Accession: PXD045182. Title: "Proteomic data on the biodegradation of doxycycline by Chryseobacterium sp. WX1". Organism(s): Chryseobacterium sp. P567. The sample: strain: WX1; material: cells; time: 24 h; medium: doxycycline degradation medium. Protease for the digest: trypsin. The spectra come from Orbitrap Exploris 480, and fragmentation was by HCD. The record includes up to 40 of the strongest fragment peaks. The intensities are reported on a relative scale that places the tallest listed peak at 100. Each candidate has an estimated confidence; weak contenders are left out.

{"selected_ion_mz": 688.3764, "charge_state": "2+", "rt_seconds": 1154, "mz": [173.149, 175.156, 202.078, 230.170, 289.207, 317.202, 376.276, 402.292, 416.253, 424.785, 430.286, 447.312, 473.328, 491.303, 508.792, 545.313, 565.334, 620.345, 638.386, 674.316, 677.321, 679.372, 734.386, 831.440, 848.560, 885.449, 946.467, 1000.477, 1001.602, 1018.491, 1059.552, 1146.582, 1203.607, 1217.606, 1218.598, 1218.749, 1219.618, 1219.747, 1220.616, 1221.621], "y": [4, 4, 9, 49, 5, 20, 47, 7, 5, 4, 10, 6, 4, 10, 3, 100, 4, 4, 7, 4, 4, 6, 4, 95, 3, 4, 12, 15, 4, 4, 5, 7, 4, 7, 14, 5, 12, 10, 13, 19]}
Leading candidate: [TMT6plex]-SIDPNEDK[TMT6plex]
Match confidence: 0.99
Modifications: a TMT 6/10/11-plex tag on the N-terminus and a TMT 6/10/11-plex tag on K8; Monoisotopic mass: 1374.7397 Da; Precursor error: -1.0 ppm; Bond coverage: 7 of 7; From protein: Peptidase S8 (EU348_16830, A0A411DQV9); Measured neutral mass: 1374.738 Da
Ion assignments: 545.313 b3+, 831.440 y5+, 230.170 tag ion, 376.276 y1+, 317.202 b1+, 1000.477 b7+, 946.467 y6+, 491.303 y2+, 430.286 b2+, 402.292 a2+, 679.372 precursor-H2O++, 289.207 a1+, 1059.552 y7+, 620.345 y3+, 734.386 y4+, 885.449 b6+